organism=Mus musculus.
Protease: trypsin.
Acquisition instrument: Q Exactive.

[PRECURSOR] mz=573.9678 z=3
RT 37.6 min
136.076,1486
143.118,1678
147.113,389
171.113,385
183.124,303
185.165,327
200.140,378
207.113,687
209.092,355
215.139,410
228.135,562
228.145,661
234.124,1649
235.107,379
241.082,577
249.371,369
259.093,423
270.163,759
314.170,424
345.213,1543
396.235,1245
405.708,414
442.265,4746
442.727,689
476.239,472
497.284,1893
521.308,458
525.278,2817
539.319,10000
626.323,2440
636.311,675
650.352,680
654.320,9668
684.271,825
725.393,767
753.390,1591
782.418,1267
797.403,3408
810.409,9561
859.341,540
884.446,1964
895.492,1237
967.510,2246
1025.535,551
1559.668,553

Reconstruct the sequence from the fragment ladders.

Precursor m/z 573.9678 at 3+ works out to 1718.882 Da neutral mass.

From the C-terminus, the y series, with water plus one proton (19.018) as its origin:
y1 147.113: +128.095 = K
y3 345.213: +198.100 = maybe P + T; order not shown
y4 442.265: +97.052 = P
y5 539.319: +97.054 = P
y7 797.403: +258.084 = possibly E + E
y9 967.510: +170.107 = maybe A + V, or G + L/I; order not shown
Subtracting the last y ion from MH+: 752.38 = a gap, left open

b series (read from the N-terminus; start 1.007, a proton):
b2 228.145: +227.138 = maybe A + R, or L/I + N, or Q + V; order not shown
b4 396.235: +168.090 = maybe A + P; order not shown
b5 525.278: +129.043 = E
b6 654.320: +129.042 = E
b7 753.390: +99.070 = V
b8 810.409: +57.019 = G

Given the precursor mass, the b ion at 810.409 and the y ion at 797.403 break bonds that are 113.08 apart: L/I

Combined: <227.138><168.090>EEVGL<258.084>PP<198.100>K. These steps give only the mass of each gap. Read L as L or I.

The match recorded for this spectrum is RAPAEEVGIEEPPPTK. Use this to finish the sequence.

Gap 227.138 -> RA (227.138)
Gap 168.090 -> PA (168.090)
Gap 258.084 -> EE (258.085)
Gap 198.100 -> PT (198.100)
Its calculated mass is 1718.884 Da, and the precursor gives 1718.882.

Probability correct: 99%
Peak labels:
m/z 147.113: y1
m/z 345.213: y3
m/z 442.265: y4
m/z 539.319: y5
m/z 270.163: y5++
m/z 797.403: y7
m/z 967.510: y9
m/z 228.145: b2
m/z 396.235: b4
m/z 525.278: b5
m/z 654.320: b6
m/z 753.390: b7
m/z 810.409: b8
m/z 405.708: b8++
m/z 521.308: y5-H2O
m/z 650.352: y6-H2O
m/z 636.311: b6-H2O
m/z 497.284: a5
m/z 626.323: a6
m/z 725.393: a7
m/z 782.418: a8
m/z 143.118: internal-GI-CO
m/z 171.113: internal-GI
m/z 241.082: internal-EE-H2O
m/z 259.093: internal-EE